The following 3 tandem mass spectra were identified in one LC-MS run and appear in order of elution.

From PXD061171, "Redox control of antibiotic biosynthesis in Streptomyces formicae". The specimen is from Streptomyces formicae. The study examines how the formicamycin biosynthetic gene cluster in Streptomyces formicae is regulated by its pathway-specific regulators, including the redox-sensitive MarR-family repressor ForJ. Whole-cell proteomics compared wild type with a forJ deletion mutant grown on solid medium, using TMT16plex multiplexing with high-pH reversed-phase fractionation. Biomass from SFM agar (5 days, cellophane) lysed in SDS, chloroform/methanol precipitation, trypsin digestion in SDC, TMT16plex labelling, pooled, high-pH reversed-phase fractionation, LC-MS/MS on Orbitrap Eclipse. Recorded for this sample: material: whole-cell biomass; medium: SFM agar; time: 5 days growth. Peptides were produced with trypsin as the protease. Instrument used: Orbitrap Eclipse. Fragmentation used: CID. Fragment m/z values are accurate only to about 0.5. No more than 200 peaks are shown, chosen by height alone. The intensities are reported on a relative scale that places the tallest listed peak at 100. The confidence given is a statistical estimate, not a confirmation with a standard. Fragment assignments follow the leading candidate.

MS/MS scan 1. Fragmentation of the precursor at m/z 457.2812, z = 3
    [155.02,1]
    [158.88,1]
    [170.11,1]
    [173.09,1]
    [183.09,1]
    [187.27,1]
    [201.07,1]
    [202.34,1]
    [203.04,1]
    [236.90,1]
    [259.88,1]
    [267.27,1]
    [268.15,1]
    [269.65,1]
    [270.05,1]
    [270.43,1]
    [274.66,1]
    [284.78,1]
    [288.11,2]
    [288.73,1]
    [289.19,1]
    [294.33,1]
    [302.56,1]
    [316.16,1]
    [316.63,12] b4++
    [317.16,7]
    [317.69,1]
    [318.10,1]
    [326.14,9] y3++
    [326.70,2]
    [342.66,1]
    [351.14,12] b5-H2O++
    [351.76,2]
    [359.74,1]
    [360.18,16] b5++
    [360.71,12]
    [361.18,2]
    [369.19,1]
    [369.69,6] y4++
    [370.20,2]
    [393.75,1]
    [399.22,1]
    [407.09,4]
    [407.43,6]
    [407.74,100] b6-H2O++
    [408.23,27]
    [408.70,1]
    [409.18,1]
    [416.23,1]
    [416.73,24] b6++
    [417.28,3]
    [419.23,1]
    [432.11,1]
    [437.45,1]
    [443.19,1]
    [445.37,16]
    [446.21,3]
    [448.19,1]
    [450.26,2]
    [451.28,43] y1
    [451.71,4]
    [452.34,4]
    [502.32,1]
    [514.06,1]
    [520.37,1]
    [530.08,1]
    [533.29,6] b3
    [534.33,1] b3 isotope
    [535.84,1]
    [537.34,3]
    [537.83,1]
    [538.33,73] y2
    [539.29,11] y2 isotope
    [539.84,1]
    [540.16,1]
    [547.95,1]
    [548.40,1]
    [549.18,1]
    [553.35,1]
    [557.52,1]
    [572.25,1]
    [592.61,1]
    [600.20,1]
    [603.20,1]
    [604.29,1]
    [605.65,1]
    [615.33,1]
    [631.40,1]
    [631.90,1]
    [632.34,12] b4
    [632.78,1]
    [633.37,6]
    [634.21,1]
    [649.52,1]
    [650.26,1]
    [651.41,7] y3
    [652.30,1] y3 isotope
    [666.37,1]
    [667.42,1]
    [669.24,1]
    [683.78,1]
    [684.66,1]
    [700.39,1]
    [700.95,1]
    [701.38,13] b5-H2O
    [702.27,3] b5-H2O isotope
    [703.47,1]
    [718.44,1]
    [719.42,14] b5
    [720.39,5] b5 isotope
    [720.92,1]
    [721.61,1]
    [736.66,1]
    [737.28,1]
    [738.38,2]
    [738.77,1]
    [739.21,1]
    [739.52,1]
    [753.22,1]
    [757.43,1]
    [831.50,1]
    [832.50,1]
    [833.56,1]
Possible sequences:
1) (+304.21)-GGNVSLSK(+304.21) (confidence 99%)
Calculated mass: 1368.8222 Da
Explained intensity: 72%
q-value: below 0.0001

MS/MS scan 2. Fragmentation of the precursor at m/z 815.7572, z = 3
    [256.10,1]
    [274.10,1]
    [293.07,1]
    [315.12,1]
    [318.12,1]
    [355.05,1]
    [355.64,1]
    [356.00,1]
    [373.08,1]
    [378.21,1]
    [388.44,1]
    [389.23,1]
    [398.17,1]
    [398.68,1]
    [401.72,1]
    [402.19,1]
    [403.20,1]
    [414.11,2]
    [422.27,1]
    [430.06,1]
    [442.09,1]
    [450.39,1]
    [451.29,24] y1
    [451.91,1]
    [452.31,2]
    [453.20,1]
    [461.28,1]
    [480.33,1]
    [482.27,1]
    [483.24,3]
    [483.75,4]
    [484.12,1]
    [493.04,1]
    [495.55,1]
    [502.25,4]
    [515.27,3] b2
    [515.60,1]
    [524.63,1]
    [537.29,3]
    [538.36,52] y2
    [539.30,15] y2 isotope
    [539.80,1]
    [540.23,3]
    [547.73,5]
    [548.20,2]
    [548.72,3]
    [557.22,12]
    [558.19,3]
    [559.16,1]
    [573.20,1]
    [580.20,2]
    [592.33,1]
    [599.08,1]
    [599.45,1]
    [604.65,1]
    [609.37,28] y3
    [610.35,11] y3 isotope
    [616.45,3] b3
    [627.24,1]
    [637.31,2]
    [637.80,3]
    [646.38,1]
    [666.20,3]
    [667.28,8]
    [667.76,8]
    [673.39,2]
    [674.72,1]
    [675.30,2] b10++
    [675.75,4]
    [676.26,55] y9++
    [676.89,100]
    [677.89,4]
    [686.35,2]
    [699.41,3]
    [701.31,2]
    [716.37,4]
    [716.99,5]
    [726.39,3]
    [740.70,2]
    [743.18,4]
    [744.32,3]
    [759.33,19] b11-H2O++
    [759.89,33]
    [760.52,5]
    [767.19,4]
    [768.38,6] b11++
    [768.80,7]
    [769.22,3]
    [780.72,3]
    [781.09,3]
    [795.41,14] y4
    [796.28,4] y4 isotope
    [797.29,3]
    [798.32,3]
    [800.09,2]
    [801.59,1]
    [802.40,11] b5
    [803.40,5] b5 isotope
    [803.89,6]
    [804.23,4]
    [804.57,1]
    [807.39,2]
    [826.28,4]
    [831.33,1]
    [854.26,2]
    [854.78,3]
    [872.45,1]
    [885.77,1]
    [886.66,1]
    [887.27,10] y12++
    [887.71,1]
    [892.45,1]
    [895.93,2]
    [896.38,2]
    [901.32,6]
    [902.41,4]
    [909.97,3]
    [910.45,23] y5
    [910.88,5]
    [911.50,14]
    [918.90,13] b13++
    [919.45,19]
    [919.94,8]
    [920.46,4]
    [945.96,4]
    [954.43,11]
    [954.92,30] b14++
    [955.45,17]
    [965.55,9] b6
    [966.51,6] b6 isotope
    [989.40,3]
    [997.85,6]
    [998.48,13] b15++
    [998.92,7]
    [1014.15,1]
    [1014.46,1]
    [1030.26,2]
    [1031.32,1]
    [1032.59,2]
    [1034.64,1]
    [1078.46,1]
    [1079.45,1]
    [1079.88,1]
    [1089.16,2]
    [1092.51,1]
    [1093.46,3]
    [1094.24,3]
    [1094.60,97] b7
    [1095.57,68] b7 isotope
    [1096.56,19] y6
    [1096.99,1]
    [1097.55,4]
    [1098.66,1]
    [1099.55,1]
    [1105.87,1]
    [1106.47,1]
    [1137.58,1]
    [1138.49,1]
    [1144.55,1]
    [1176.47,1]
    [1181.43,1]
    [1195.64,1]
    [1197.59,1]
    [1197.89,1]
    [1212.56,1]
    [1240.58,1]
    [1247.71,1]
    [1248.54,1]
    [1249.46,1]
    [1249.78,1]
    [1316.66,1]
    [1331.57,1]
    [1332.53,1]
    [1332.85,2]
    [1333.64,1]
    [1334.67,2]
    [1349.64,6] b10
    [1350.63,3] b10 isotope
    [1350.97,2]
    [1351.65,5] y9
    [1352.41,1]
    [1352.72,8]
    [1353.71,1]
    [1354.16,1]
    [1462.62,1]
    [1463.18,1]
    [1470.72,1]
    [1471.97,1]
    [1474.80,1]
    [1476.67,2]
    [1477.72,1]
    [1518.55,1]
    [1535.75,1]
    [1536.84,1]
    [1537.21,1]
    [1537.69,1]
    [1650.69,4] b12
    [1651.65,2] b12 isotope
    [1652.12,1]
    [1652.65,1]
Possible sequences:
1) (+304.21)-PLTGEYEPGTWDWASK(+304.21) (confidence 99%)
Calculated mass: 2444.2509 Da
Explained intensity: 52%
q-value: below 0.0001
Species: Streptomyces formicae

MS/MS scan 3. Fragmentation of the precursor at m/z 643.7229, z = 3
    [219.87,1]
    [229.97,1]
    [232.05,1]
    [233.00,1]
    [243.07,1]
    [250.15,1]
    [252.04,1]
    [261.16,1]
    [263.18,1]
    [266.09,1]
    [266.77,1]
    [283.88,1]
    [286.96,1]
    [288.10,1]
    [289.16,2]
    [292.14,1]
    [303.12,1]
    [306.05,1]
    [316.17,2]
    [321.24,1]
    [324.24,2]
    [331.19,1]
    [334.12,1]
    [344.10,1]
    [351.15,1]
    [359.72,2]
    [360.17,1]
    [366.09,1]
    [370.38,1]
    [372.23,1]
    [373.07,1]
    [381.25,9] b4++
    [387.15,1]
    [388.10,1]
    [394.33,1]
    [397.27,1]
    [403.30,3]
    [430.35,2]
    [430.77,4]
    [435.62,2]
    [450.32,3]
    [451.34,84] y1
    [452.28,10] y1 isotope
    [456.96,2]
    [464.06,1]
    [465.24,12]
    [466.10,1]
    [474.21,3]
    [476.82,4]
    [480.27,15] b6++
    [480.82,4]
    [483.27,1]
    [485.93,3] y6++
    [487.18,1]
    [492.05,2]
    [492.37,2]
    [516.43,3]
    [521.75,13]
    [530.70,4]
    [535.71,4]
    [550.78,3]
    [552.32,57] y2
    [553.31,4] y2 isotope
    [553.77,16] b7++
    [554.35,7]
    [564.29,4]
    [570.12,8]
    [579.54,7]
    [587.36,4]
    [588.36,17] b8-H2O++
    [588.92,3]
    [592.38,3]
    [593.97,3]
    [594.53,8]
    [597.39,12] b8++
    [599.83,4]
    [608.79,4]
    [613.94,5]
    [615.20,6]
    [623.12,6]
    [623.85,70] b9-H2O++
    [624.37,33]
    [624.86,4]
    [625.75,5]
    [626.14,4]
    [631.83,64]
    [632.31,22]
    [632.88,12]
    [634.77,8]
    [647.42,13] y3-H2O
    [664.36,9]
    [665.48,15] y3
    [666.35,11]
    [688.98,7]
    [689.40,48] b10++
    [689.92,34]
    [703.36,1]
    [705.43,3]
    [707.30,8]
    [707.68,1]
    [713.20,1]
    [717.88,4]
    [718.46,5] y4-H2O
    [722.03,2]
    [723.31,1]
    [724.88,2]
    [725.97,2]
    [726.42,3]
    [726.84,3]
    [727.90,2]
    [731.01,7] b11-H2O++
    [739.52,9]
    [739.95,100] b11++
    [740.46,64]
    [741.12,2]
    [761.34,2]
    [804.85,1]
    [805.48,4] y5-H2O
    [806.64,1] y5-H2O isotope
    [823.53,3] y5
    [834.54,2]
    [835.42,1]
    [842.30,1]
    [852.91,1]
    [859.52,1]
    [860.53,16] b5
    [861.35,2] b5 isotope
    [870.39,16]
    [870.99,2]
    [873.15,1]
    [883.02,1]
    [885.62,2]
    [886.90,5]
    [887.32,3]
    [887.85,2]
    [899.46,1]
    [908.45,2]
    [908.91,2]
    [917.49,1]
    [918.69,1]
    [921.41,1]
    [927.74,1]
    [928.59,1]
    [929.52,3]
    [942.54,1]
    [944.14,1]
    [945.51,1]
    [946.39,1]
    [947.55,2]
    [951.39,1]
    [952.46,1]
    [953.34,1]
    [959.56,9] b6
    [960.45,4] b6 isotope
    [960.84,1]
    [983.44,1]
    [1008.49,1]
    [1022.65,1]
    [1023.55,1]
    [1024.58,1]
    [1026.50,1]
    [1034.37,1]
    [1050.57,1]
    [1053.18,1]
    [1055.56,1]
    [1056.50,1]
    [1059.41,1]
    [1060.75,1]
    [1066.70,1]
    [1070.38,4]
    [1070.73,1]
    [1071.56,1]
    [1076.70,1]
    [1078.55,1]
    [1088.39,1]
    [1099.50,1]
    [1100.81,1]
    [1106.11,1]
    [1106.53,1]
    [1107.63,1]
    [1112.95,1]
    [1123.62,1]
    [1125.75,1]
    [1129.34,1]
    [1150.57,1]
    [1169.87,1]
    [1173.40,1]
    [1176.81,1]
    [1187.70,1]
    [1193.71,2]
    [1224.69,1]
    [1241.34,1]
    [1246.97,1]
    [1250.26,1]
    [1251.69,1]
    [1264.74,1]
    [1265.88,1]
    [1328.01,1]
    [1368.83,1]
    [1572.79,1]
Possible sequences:
1) (+304.21)-LDDLVVFSALTK(+304.21) (confidence 99%)
Calculated mass: 1928.1480 Da
Explained intensity: 47%
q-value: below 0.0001
Species: Streptomyces formicae